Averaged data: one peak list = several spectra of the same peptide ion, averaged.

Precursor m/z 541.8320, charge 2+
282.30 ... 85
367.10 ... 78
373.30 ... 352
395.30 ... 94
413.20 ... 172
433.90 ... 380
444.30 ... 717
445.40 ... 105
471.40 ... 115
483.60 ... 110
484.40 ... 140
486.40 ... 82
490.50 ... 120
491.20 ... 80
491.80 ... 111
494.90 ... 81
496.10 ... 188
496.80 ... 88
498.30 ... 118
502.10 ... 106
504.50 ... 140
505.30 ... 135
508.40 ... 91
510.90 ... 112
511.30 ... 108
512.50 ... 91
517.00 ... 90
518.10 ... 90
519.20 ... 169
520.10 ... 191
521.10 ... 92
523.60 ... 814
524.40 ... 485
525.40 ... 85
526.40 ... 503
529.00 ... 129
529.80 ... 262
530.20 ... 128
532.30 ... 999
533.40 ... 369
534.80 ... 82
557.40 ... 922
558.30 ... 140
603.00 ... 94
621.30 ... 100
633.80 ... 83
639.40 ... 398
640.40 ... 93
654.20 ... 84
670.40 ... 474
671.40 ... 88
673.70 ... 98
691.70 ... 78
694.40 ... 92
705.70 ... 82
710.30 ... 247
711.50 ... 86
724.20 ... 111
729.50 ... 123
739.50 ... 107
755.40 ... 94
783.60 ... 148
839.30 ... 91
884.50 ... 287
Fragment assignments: 282.30 b3-H2O | 373.30 y3 | 395.30 b4-H2O | 413.20 b4 | 444.30 y4 | 445.40 y4 iso1 | 508.40 b5-H2O | 526.40 b5 | 557.40 y5 | 558.30 y5 iso1 | 639.40 b6 | 640.40 b6 iso1 | 670.40 y6 | 671.40 y6 iso1 | 783.60 y7 | 884.50 y8
Call: PTTLILAPTR
Match probability: 0.99
Modified residues: none
Formula: C49H87N13O14
Matched intensity: 37%
Cleavages seen: 6 of 9
Protein's organism: Schizosaccharomyces pombe
Residues whose order the peaks leave open: P1-T2, P8-R10

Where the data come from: Material from Schizosaccharomyces pombe was analysed. The fragments were produced by CID. Low-resolution MS/MS; allow 0.5 m/z on fragment masses.